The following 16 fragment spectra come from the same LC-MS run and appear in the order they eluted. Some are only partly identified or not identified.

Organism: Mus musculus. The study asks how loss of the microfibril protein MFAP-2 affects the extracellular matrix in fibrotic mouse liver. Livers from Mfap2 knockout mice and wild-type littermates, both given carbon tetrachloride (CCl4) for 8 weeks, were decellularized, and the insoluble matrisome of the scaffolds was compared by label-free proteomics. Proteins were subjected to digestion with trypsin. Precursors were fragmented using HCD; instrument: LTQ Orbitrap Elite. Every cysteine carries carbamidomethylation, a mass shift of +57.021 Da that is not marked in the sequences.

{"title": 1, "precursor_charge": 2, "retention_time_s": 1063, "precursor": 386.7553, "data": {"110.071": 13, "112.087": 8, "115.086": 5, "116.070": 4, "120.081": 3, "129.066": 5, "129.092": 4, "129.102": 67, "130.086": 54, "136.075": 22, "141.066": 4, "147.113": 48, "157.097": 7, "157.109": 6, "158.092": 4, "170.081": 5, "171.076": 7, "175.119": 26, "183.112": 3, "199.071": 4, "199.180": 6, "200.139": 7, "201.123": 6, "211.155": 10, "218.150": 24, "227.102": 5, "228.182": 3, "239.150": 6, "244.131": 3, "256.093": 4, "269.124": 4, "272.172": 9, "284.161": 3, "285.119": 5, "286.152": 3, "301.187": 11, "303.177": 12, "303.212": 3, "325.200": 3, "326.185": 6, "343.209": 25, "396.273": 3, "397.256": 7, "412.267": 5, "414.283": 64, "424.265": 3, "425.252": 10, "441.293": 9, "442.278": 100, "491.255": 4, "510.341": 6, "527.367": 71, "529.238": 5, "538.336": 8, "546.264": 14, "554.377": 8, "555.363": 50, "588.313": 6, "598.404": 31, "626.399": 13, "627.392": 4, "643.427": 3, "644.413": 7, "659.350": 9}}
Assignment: RVSVIAK 95%
Mods: none | Elemental formula: C34H65N11O9 | Mass error: -0.8 ppm
Assigned peaks:
112.09  R-NH3 immonium
129.10  y1-H2O
130.09  y1-NH3
147.11  y1
200.14  y2-H2O
201.12  y2-NH3
218.15  y2
228.18  a2
239.15  b2-NH3
325.20  b3-H2O
326.19  b3-NH3
343.21  b3
414.28  a4
424.27  b4-H2O
425.25  b4-NH3
442.28  b4
527.37  a5
538.34  b5-NH3
555.36  b5
598.40  a6
626.40  b6

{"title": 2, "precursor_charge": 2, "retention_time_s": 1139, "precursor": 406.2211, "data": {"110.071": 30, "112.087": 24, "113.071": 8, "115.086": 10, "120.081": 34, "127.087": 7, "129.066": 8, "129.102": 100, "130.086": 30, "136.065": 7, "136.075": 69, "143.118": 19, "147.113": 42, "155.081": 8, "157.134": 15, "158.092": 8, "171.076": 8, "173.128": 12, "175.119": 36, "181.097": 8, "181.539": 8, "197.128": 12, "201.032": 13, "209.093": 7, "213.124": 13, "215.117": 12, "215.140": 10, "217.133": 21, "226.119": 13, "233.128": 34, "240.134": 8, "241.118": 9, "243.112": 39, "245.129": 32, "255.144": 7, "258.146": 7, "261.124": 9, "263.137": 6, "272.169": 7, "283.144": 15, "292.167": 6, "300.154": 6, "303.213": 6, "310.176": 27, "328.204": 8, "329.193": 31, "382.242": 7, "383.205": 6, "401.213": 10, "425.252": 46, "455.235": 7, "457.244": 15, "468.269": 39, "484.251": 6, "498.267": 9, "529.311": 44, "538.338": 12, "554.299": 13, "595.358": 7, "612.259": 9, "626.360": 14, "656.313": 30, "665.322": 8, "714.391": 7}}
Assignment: GLSPFYK 85% / another sequence or form 15%
Mods: none | Elemental formula: C40H58N8O10 | Mass error: +0.1 ppm
Assigned peaks:
120.08  F immonium
129.10  y1-H2O
130.09  y1-NH3
136.08  Y immonium
143.12  a2
147.11  y1
240.13  b3-H2O
258.15  b3
292.17  y2-H2O
310.18  y2
457.24  y3
484.25  b5-H2O
554.30  y4
665.32  b6

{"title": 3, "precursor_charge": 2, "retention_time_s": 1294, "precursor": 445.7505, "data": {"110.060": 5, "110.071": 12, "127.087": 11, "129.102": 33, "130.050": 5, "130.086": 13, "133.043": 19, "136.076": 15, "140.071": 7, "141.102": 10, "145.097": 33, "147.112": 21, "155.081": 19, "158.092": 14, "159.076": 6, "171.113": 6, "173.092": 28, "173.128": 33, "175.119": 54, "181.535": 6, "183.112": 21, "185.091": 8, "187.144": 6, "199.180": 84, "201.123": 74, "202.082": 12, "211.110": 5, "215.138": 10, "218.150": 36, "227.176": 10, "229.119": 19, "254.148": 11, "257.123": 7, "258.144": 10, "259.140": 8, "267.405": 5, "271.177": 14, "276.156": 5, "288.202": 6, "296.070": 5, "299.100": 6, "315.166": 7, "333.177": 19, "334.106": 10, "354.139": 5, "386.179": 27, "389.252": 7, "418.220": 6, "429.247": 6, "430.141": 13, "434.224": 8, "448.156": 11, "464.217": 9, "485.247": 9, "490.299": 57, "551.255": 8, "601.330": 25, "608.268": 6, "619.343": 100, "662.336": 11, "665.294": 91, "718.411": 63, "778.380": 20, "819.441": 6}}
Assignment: ATVETTLR 99%
Mods: none | Elemental formula: C37H67N11O14 | Mass error: -0.5 ppm
Assigned peaks:
145.10  a2
155.08  b2-H2O
158.09  y1-NH3
173.09  b2
175.12  y1
254.15  b3-H2O
271.18  y2-NH3
288.20  y2
389.25  y3
490.30  y4
601.33  y5-H2O
619.34  y5
718.41  y6
Likely interfering peptide: IIGGSMDAK, charge 2, m/z 446.23; its peaks: y1 147.11, y2 218.15, b2 227.18, y3 333.18, y4 464.22, y6 608.27, y7 665.29, y8 778.38

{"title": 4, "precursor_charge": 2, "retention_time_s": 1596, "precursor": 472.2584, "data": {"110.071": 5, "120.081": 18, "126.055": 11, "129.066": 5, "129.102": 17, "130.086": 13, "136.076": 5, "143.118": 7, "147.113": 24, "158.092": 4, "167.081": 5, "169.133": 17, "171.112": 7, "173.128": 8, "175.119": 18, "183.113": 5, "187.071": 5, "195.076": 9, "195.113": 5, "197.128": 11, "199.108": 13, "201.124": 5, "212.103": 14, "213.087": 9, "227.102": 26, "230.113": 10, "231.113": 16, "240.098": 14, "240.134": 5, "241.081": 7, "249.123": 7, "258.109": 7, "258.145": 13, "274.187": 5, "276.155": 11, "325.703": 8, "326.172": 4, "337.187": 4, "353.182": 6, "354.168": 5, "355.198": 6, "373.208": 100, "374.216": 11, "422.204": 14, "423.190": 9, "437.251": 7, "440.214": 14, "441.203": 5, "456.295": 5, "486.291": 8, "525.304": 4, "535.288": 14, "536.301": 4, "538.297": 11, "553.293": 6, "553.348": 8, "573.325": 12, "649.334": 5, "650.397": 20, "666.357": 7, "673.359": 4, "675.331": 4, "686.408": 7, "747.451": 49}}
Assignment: QELSIPEK 99%
Mods: none | Elemental formula: C41H70N10O15 | Mass error: +0.0 ppm
Assigned peaks:
129.10  y1-H2O
130.09  y1-NH3
147.11  y1
230.11  a2
240.10  b2-H2O
241.08  b2-NH3
258.11  b2
258.15  y2-H2O
276.16  y2
353.18  b3-H2O
354.17  b3-NH3
355.20  y3-H2O
373.21  y3
440.21  b4-H2O
441.20  b4-NH3
486.29  y4
553.29  b5-H2O
573.33  y5
686.41  y6
Likely interfering peptide: VPPPPPIAR, charge 2, m/z 472.29; its peaks: y1 175.12, b2 197.13, y4 456.30, y5 553.35, y6 650.40, y7 747.45

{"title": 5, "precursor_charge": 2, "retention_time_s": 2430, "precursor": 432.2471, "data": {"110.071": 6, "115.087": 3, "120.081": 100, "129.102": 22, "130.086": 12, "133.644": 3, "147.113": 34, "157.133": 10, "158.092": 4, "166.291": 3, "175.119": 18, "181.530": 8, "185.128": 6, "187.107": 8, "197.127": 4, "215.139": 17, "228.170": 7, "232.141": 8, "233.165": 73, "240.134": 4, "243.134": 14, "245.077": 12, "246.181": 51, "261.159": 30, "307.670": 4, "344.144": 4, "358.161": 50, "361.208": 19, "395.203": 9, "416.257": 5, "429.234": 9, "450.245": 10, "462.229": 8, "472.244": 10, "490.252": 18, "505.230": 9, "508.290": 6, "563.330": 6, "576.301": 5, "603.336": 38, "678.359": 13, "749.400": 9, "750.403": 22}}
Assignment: LFIEDVK 99%
Mods: none | Elemental formula: C41H66N8O12 | Mass error: -0.4 ppm
Assigned peaks:
120.08  F immonium
129.10  y1-H2O
130.09  y1-NH3
147.11  y1
215.14  int(IE-CO)
228.17  y2-H2O
233.17  a2
243.13  int(IE)
245.08  int(ED)
246.18  y2
261.16  b2
344.14  int(EDV)
358.16  int(IED)
361.21  y3
472.24  y4-H2O
490.25  y4
505.23  int(FIED)
603.34  y5
750.40  y6

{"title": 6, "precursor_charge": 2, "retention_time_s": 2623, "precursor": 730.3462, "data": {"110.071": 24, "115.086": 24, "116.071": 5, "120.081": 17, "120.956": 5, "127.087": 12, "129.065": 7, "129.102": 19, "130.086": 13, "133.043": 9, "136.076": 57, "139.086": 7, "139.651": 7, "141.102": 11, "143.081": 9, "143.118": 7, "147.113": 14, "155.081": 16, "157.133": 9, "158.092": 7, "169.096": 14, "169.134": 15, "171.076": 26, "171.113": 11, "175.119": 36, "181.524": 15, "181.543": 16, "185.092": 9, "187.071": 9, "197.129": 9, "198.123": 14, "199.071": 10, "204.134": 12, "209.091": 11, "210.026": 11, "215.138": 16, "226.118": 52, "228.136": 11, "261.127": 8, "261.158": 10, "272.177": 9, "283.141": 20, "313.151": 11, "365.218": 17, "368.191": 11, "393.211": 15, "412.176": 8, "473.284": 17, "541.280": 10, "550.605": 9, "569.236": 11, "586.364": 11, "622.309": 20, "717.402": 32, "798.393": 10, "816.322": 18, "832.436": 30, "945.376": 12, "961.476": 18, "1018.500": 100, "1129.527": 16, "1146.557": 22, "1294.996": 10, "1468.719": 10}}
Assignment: ESPQGEDMLNAIR 99%
Mods: none | Elemental formula: C59H98N18O23S | Mass error: +0.4 ppm
Assigned peaks:
158.09  y1-NH3
175.12  y1
199.07  b2-H2O
283.14  int(PQG)
313.15  int(SPQ)
473.28  y4
586.36  y5
622.31  y11++
717.40  y6
832.44  y7
961.48  y8
1018.50  y9
1129.53  y10-NH3
1146.56  y10

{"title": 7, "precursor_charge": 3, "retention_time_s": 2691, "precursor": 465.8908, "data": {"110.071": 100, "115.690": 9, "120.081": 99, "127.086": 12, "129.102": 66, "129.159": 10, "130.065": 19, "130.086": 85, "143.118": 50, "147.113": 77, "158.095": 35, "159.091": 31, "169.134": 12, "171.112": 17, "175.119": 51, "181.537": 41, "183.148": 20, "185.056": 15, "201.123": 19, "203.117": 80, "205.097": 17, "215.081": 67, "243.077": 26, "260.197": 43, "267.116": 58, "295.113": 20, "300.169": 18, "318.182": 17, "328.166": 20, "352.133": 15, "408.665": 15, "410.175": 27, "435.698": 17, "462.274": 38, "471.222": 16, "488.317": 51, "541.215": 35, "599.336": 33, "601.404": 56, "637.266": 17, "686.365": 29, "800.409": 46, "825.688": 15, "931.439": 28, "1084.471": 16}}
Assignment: M(ox)FGLMNSHAMLK 99%
Mods: oxidation on M1 | Elemental formula: C60H98N16O16S3 | Mass error: -0.2 ppm
Assigned peaks:
110.07  H immonium
120.08  F immonium
129.10  y1-H2O
130.09  y1-NH3
143.12  int(GL-CO)
147.11  y1
171.11  int(GL)
205.10  int(FG)
260.20  y2
267.12  a2
295.11  b2
300.17  y5++
318.18  int(FGL)
352.13  b3
410.18  int(NSHA)
462.27  y4
599.34  y5
686.37  y6
800.41  y7

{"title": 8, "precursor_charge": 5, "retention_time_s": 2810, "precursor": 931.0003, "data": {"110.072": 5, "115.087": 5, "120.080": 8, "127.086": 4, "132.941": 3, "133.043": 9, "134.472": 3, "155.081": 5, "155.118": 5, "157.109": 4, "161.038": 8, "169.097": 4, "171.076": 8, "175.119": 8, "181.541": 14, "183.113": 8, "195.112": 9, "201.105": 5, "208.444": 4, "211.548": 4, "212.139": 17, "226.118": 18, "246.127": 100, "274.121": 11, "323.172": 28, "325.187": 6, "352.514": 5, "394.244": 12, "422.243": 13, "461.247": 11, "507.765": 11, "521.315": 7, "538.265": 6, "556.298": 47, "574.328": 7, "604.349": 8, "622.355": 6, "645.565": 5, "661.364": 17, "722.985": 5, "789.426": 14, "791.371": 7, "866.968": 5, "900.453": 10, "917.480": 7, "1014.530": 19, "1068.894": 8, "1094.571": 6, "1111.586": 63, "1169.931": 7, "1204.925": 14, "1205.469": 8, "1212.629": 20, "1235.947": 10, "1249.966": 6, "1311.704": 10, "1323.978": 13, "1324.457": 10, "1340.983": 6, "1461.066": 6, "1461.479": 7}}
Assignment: CIPASFHCDEESDCPDRSDEFGCM(ox)PPQVVTPPQQSIQASR 90%
Mods: oxidation on M24 | Elemental formula: C191H292N56O70S5 | Mass error: +0.8 ppm
Assigned peaks:
110.07  H immonium
120.08  F immonium
133.04  a1
157.11  y1-H2O
169.10  int(PA)
175.12  y1
195.11  int(PP)
226.12  int(PQ)
246.13  a2
274.12  b2
323.17  int(PPQ)
325.19  int(PQV)
422.24  int(PPQV)
461.25  y4
507.77  y9++
538.27  int(PPQQS)
556.30  y10++
574.33  y5
622.36  int(PPQVVT)
661.36  y6
789.43  y7
866.97  y16++
900.45  y8-NH3
917.48  y8
1014.53  y9
1094.57  y10-NH3
1111.59  y10
1212.63  y11
1311.70  y12

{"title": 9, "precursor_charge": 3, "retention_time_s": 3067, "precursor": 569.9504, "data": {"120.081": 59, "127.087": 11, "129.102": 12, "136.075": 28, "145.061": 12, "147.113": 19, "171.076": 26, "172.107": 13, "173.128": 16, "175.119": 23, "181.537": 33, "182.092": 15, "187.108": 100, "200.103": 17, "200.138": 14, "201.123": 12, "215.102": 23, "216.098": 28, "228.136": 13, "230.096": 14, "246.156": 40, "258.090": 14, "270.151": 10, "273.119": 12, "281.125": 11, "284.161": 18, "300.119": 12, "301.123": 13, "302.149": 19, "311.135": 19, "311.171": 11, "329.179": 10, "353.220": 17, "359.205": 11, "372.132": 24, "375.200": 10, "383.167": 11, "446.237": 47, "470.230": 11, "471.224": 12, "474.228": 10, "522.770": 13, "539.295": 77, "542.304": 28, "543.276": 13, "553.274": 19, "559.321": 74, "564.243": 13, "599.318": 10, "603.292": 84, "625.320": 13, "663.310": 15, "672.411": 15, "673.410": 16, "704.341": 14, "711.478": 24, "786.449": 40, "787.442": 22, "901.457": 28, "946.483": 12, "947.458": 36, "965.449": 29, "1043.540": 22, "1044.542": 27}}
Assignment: DVTNLTVGGFTPM(ox)SPR 90%
Mods: oxidation on M13 | Elemental formula: C73H118N20O25S | Mass error: -0.2 ppm
Assigned peaks:
120.08  F immonium
175.12  y1
187.11  a2
215.10  b2
270.15  y5-CH4SO++
302.15  y5++
311.17  int(TNL-H2O)
329.18  int(TNL)
359.21  y3
474.23  y9-H2O++
539.30  y5-CH4SO
543.28  b5
603.29  y5
704.34  y6
901.46  y9-CH4SO
965.45  y9
Likely interfering peptide: SGQAGYVPCNILAEAR, charge 3, m/z 569.28; its peaks: b2 145.06, y2 246.16, b3 273.12, y3 375.20, y4 446.24, y5 559.32, b6 564.24, b7 663.31, y7 786.45, y8 946.48

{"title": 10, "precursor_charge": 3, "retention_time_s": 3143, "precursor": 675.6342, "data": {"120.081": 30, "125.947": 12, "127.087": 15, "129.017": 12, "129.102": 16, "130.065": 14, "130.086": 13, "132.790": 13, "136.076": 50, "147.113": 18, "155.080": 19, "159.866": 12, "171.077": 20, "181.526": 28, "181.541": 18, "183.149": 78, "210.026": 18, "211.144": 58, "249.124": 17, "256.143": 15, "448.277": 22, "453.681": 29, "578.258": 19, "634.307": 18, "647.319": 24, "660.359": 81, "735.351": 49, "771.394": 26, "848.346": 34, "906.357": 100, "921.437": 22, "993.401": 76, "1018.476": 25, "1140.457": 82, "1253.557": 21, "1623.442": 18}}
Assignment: FEGPCIDSTPWTTEEQK 90%
Mods: only the fixed ones | Elemental formula: C88H129N21O32S | Mass error: -1.3 ppm
Assigned peaks:
120.08  F immonium
129.10  y1-H2O
130.09  y1-NH3
147.11  y1
249.12  a2
634.31  y5
735.35  y6
906.36  b8
921.44  y7
1018.48  y8

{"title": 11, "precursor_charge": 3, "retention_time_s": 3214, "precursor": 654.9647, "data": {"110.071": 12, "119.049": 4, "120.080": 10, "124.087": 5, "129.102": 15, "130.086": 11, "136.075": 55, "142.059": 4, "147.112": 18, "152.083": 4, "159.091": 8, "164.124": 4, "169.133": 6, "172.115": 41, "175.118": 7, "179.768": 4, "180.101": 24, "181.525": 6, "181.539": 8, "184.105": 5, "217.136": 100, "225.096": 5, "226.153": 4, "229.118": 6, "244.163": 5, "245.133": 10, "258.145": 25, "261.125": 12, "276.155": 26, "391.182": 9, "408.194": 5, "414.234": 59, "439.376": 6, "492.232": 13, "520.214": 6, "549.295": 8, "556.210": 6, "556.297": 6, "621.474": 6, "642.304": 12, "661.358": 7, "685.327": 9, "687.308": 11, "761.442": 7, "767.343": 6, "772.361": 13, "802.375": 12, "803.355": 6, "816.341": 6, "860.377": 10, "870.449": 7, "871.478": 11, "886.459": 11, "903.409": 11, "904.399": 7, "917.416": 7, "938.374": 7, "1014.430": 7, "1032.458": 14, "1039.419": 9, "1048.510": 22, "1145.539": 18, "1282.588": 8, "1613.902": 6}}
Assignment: MIDAYSHLETFYTDEK 99%
Mods: none | Elemental formula: C88H127N19O30S | Mass error: +0.3 ppm
Assigned peaks:
110.07  H immonium
120.08  F immonium
129.10  y1-H2O
130.09  y1-NH3
136.08  Y immonium
147.11  y1
217.14  a2
229.12  int(ID)
245.13  b2
258.15  y2-H2O
276.16  y2
391.18  y3
492.23  y4
685.33  y11++
802.38  y6
903.41  y7
1014.43  y8-H2O
1032.46  y8
1145.54  y9
1282.59  y10

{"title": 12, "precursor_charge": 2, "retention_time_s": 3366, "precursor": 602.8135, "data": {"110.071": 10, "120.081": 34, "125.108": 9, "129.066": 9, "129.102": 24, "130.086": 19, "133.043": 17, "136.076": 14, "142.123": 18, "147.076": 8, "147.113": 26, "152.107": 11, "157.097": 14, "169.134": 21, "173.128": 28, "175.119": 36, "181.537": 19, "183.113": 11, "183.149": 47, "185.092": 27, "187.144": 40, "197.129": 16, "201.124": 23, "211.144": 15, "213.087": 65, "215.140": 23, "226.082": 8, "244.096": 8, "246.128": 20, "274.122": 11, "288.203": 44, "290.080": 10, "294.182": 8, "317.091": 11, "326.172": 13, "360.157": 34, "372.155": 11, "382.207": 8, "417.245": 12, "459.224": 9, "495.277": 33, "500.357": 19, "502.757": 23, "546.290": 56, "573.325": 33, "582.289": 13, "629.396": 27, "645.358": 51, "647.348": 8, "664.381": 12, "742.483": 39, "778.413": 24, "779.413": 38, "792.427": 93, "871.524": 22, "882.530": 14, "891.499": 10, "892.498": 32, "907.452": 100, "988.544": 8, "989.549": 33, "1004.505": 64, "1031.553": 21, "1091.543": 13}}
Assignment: LSPDFVEELR 99%
Mods: none | Elemental formula: C54H85N13O18 | Mass error: -0.9 ppm
Assigned peaks:
120.08  F immonium
173.13  a2
175.12  y1
183.11  b2-H2O
201.12  b2
288.20  y2
360.16  int(PDF)
417.25  y3
459.22  int(PDFV)
502.76  y8++
546.29  y4
645.36  y5
792.43  y6
907.45  y7
1004.51  y8
1091.54  y9

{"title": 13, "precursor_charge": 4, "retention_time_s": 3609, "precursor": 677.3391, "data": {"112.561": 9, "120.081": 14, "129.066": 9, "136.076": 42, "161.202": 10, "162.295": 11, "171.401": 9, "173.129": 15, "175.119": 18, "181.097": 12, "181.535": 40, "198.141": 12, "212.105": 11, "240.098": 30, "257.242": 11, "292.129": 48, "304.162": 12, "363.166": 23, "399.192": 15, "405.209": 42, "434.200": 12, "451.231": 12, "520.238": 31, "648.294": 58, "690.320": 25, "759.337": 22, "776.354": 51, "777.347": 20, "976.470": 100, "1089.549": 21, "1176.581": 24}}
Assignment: YQAAQQLQTLEQQSISLQQDTER 99%
Mods: none | Elemental formula: C113H184N34O43 | Mass error: +0.6 ppm
Assigned peaks:
136.08  Y immonium
175.12  y1
292.13  b2
304.16  y2
363.17  b3
405.21  y3
434.20  b4
520.24  y4
648.29  y5
690.32  b6
776.35  y6
976.47  y8
1089.55  y9
1176.58  y10

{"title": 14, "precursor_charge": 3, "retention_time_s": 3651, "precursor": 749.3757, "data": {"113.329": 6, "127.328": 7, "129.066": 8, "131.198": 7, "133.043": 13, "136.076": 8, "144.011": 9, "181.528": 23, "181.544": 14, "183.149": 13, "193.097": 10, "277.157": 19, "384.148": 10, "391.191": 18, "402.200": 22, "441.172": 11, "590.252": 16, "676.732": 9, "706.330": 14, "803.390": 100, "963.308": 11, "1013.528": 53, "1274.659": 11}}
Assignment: LYLQQGQLCEPLPSLDESR 90%
Mods: only the fixed ones | Elemental formula: C97H156N26O33S | Mass error: +0.2 ppm
Assigned peaks:
133.04  C(cam) immonium
136.08  Y immonium
277.16  b2
391.19  y3
402.20  y7++
706.33  y6
803.39  y7
1013.53  y9

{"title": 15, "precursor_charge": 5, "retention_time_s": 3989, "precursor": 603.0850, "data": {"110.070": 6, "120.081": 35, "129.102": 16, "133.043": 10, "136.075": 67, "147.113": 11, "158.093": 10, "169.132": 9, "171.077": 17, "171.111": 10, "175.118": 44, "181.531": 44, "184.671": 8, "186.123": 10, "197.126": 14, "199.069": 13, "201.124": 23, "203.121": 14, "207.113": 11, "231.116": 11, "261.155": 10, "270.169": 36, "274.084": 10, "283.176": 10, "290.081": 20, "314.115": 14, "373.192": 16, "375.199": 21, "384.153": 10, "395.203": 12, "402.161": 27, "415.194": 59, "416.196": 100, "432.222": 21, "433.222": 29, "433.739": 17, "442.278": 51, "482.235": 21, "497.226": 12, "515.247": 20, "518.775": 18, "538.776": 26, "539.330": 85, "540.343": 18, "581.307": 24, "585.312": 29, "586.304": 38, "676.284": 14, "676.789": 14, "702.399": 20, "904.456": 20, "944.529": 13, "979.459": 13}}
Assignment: SGDAAIVDMVPGKPM(ox)CVESFSDYPPLGR 45% / SGDAAIVDM(ox)VPGKPMCVESFSDYPPLGR 45%
Assigned peaks (top candidate):
120.08  F immonium
133.04  C(cam) immonium
136.08  Y immonium
158.09  y1-NH3
175.12  y1
270.17  y5++
283.18  int(PGK)
373.19  int(KPM(ox))
384.15  b5-H2O
402.16  b5
442.28  y4
515.25  b6
539.33  y5
702.40  y6
904.46  y8

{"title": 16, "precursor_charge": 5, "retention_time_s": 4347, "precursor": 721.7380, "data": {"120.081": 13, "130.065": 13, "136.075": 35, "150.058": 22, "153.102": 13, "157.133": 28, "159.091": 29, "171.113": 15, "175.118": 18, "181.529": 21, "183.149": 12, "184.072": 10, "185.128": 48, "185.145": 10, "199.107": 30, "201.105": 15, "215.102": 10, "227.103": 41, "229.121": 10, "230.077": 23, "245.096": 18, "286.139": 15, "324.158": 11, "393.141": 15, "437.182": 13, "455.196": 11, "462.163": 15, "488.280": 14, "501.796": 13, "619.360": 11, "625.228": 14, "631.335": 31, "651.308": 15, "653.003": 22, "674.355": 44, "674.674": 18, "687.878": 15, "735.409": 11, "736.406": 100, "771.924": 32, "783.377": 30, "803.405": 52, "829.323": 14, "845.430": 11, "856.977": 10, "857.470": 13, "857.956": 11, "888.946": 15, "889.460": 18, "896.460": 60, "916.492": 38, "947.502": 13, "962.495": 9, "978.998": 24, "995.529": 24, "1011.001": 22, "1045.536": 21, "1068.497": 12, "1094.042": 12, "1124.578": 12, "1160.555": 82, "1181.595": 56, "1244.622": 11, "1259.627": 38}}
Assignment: NDYSYWLSTPEPMPM(ox)SM(ox)APISGDNIRPFISR 85% / another sequence or form 15%
Mods: oxidation on M15 and oxidation on M17 | Elemental formula: C159H238N40O50S3 | Mass error: +1.8 ppm
Assigned peaks:
120.08  F immonium
136.08  Y immonium
159.09  W immonium
175.12  y1
230.08  b2
286.14  int(STP)
324.16  int(PEP)
393.14  b3
437.18  int(SYW)
455.20  int(PEPM)
462.16  b4-H2O
501.80  y8++
619.36  y5
625.23  b5-H2O
631.34  y11++
687.88  y12++
736.41  y13++
771.92  y14++
829.32  b6
979.00  y18-CH4SO++
1011.00  y18++